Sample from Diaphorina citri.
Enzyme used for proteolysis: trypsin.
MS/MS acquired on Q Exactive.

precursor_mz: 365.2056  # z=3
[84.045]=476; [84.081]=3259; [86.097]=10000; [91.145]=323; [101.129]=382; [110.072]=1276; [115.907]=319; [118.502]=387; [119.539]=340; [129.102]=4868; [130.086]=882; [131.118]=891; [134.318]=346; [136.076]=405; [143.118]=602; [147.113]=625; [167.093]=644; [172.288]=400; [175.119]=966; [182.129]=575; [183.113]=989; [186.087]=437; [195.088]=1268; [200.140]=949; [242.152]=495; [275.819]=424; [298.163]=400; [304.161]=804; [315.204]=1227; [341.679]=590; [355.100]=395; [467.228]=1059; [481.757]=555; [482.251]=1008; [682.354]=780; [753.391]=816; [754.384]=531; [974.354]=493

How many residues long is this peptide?
Residues: 9.

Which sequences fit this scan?
- IQVASKYER: 99%

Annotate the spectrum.
- 175.119: y1 +R
- 304.161: y2 +E
- 467.228: y3 +Y
- 298.163: y4²⁺ +K
- 682.354: y5 +S
- 341.679: y5²⁺
- 753.391: y6 +A
- 242.152: b2 +IQ
- 481.757: y8-H2O²⁺
- 482.251: y8-NH3²⁺
- 84.045: imm(E-H2O)
- 84.081: imm(K-NH3)
- 86.097: imm(L/I)
- 136.076: imm(Y)

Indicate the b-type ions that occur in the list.
b2.

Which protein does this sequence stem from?
Troponin T isoform X4 (LOC103514096, A0A3Q0J8A6), residues 259 to 267.